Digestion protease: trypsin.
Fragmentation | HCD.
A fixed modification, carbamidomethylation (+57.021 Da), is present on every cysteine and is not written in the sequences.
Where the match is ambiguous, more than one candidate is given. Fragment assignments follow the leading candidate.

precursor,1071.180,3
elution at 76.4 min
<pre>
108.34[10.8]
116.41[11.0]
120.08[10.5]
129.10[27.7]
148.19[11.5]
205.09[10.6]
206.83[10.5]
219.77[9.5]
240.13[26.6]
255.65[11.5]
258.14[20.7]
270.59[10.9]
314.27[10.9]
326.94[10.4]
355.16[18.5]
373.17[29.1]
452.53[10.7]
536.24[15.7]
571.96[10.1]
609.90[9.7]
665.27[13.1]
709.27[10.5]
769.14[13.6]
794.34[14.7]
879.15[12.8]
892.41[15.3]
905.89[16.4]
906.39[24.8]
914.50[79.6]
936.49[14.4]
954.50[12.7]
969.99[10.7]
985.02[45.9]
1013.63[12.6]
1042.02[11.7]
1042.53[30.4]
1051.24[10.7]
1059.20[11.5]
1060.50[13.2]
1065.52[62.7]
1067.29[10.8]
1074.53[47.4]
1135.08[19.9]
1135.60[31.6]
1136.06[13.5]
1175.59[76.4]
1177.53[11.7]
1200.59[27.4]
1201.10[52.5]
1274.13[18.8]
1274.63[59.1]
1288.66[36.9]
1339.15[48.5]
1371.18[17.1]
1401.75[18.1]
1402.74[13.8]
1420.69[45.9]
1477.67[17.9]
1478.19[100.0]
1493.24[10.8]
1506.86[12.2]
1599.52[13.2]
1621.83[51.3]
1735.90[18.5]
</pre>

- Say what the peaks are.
  914.50,y9
1074.53,y10 +C
1175.59,y11 +T
1288.66,y12 +L
1401.75,y13 +I
1621.83,y15 +GY
936.49,y17(2+) +HL
985.02,y18(2+) +P
1135.08,y20(2+) +WN
1200.59,y21(2+) +M
1274.13,y22(2+) +F
258.14,b2 +(ac)-SK
373.17,b3 +D
536.24,b4 +Y
665.27,b5 +E
905.89,b14(2+)
240.13,b2-H2O
355.16,b3-H2O
794.34,b6-H2O
1060.50,b17-H2O(2+)
1065.52,precursor-NH3(3+)
120.08,imm. F
906.39,b14(2+) isotope
1201.10,y21(2+) isotope

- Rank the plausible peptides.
  (ac)-SKDYEFMWNPHLGYILTCPSNLGTGLR - 95%

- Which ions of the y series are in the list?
  y9, y10, y11, y12, y13, y15, y17, y18, y20, y21 and y22.

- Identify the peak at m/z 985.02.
  m/z 985.02 is identified as y18(2+), representing the last 18 residues (PHLGYILTCPSNLGTGLR), charge 2+.

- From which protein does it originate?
  Creatine kinase B-type (CKB, P12277), residues 266 to 292.

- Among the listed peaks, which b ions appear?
  b2, b3, b4, b5 and b14.